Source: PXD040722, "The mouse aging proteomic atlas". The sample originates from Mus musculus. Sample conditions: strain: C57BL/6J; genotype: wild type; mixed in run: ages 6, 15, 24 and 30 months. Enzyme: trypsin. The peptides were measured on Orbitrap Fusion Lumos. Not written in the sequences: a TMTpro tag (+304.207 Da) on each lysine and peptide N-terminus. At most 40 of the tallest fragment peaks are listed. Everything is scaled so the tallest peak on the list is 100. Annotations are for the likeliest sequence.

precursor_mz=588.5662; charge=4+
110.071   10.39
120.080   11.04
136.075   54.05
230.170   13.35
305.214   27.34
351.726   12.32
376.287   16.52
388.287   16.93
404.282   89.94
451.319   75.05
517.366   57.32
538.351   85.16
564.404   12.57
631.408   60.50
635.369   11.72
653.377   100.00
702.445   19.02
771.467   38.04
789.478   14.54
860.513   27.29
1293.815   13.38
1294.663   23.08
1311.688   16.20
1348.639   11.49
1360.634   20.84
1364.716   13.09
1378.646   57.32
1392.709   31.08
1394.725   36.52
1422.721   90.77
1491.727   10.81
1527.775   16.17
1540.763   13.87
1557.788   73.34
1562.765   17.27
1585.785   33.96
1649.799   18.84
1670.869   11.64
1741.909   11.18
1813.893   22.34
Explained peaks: 451.319: y1 +K | 538.351: y2 +S | 653.377: y3 +D | 1378.646: y9 | 1491.727: y10 +I | 1562.765: y11 +A | 1649.799: y12 +S | 404.282: b1 +V | 517.366: b2 +L | 631.408: b3 +N | 702.445: b4 +A | 789.478: b5 +S | 860.513: b6 +A | 1294.663: b10 | 1422.721: b11 +Q | 1585.785: b12 +Y | 1813.893: b14 +ID | 635.369: y3-H2O | 1360.634: y9-H2O | 771.467: b5-H2O | 376.287: a1 | 1394.725: a11 | 1557.788: a12 | 136.075: imm(Y) | 305.214: intact tag
Potential peptides:
- VLNASAIPEGQYIDSK with a calcium ion in place of two protons (+37.947 Da); the site is not settled, 90%
Protein: Myosin-2 (Myh2, G3UW82)
Protein positions: 731-746
Organism: Mus musculus